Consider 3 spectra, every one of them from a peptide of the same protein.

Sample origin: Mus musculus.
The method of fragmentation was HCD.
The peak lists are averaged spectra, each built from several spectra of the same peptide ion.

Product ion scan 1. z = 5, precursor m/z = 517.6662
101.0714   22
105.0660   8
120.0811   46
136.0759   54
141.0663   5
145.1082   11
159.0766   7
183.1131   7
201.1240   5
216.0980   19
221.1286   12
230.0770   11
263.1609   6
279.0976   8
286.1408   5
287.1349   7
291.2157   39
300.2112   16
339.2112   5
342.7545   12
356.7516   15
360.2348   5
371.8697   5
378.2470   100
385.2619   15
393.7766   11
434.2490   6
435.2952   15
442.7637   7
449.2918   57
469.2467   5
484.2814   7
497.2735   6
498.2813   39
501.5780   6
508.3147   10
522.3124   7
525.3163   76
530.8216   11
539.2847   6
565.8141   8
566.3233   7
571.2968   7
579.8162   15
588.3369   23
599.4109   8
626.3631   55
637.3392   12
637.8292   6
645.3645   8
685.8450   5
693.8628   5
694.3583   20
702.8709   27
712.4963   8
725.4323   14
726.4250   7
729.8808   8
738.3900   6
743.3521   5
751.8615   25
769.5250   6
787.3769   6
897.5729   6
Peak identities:
Imm-Q	101.0714
Imm-F	120.0811
Imm-Y	136.0759
int(AS-H2O)	141.0663
tag ion	145.1082
int(AS)	159.0766
int(VT-H2O)	183.1131
int(VT)	201.1240
int(SQ)	216.0980
int(DN)	230.0770
y3++	263.1609
int(YD)	279.0976
int(ASQ)	287.1349
y1	291.2157
b3-H3PO4++	300.2112
b4-H3PO4++	356.7516
y2-H2O	360.2348
y2	378.2470
b5-H3PO4++	385.2619
b5++	434.2490
b6-H3PO4++	449.2918
y8-H2O++	497.2735
b6++	498.2813
y3	525.3163
b7-H3PO4++	530.8216
b7-NH3++	571.2968
b7++	579.8162
b8-H3PO4++	588.3369
b3-H3PO4	599.4109
y4	626.3631
b9-H3PO4++	645.3645
b10-H3PO4++	702.8709
b4-H3PO4	712.4963
y5	725.4323
y5 isotope	726.4250
b11-H3PO4++	738.3900
b10-NH3++	743.3521
b10++	751.8615
b5-H3PO4	769.5250
b11++	787.3769
b6-H3PO4	897.5729
Putative peptide: [iTRAQ4plex]-K[iTRAQ4plex]LS[Phospho]IGQYDNDAASQVTFSK[iTRAQ4plex] (secure, 99%)

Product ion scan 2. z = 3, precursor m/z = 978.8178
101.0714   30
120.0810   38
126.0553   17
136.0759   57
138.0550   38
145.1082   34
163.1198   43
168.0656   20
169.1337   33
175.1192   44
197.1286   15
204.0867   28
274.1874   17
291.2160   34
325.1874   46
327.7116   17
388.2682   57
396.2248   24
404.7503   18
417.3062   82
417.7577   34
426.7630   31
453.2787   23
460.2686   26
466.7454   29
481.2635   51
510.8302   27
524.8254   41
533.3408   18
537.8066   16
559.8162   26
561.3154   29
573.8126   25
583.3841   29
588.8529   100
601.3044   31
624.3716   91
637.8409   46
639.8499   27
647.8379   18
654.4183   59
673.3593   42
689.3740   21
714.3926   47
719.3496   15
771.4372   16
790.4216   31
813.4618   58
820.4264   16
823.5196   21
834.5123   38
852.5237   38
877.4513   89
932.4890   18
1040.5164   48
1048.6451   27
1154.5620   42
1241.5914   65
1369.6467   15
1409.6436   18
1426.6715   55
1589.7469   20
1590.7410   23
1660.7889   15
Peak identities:
Imm-Q	101.0714
Imm-Y	136.0759
tag ion	145.1082
int(PV-CO)	169.1337
y1	175.1192
int(PV)	197.1286
y2	274.1874
int(PVQ)	325.1874
b4-H3PO4++	327.7116
int(PVQA)	396.2248
b1	417.3062
b6-H3PO4++	426.7630
y3	460.2686
b6-H2O++	466.7454
b8-H3PO4++	524.8254
y4	561.3154
b8++	573.8126
b3-H3PO4	583.3841
b9-H3PO4++	588.8529
b10-H3PO4++	624.3716
b9++	637.8409
b4-H3PO4	654.4183
b10++	673.3593
y5	689.3740
y6	790.4216
b6-H3PO4	852.5237
y7	877.4513
b6-H2O	932.4890
y8	1040.5164
b8-H3PO4	1048.6451
y9	1154.5620
y10	1241.5914
y11	1369.6467
y12-NH3	1409.6436
y12	1426.6715
y13	1589.7469
y13 isotope	1590.7410
Putative peptide: [iTRAQ4plex]-K[iTRAQ4plex]PS[Phospho]APTPVQAYGQSNYSTQTWVR (probable, 95%)

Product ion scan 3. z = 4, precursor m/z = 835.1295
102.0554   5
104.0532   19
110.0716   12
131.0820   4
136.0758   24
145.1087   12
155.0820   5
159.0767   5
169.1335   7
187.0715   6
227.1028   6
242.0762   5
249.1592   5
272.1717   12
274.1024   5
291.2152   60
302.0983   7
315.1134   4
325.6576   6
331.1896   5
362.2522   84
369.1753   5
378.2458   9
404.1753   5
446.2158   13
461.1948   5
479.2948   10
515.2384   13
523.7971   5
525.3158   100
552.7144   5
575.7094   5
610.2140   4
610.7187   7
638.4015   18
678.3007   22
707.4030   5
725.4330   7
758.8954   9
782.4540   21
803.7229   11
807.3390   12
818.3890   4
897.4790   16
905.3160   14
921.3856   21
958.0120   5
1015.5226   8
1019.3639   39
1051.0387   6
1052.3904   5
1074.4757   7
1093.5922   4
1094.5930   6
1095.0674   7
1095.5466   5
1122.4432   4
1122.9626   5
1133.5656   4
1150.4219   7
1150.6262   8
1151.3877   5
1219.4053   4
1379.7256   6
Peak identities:
Imm-E	102.0554
Imm-M	104.0532
Imm-H	110.0716
int(SA-CO)	131.0820
Imm-Y	136.0758
tag ion	145.1087
int(GP)	155.0820
int(SA)	159.0767
int(AD)	187.0715
int(SAD)	274.1024
y1	291.2152
int(DGE)	302.0983
b1	331.1896
y2	362.2522
int(GPVD)	369.1753
b2	446.2158
b3-H3PO4	515.2384
y3	525.3158
y4	638.4015
b4-H3PO4	678.3007
y5	725.4330
y13++	758.8954
y6	782.4540
b5-H3PO4	807.3390
y7	897.4790
b5	905.3160
b6-H3PO4	921.3856
y17++	958.0120
y18++	1015.5226
b6	1019.3639
y19++	1051.0387
y9	1093.5922
b18++	1122.9626
y10	1150.6262
y12	1379.7256
Putative peptide: [iTRAQ4plex]-WDS[Phospho]YENMSADGEVLHTQGPVDGSLYAK[iTRAQ4plex] (secure, 99%)

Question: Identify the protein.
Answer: Tensin-3 (Tns3, Q5SSZ5).

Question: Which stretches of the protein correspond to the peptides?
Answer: WDSYENMSADGEVLHTQGPVDGSLYAK (330-356), KPSAPTPVQAYGQSNYSTQTWVR (569-591), KLSIGQYDNDAASQVTFSK (767-785).

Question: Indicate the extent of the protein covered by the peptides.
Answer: 5% (69 of 1440 residues).